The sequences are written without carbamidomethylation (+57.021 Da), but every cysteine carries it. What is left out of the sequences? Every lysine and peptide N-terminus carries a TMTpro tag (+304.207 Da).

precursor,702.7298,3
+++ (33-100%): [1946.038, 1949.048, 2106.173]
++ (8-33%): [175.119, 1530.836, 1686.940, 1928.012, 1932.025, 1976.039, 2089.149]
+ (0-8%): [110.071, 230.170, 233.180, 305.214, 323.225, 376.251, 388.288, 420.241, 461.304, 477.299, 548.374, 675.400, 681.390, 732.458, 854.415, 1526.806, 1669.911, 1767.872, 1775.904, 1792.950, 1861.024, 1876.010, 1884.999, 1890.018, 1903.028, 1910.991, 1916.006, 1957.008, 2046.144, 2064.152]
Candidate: DRPFKPYNFSAR
Confidence in the match: firm, 99%
PTMs: only the fixed ones
Molecular formula: C85[13C]14H150N22[15N]4O24
Mass error: +0.4 ppm
Explained intensity: 32%
Backbone bonds with an ion: 5 of 11
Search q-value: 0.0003
Measured neutral mass: 2105.168 Da
Labelled peaks: y1 at 175.119, y7 at 854.415, y10 at 1530.836, y11 at 1686.940, b1 at 420.241, b10 at 1861.024, y11-NH3 at 1669.911, parent at 2106.173, cleaved tag at 305.214

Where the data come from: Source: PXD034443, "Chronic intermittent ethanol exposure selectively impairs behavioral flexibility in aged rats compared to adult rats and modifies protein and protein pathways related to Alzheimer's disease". The sample material stems from Rattus norvegicus. Sample details: material: hippocampus; time: aged (70 weeks old at start); tmt mix: ethanol gavage and water gavage rats; fraction: 15. Protease used: trypsin. The measurements were made on Q Exactive HF.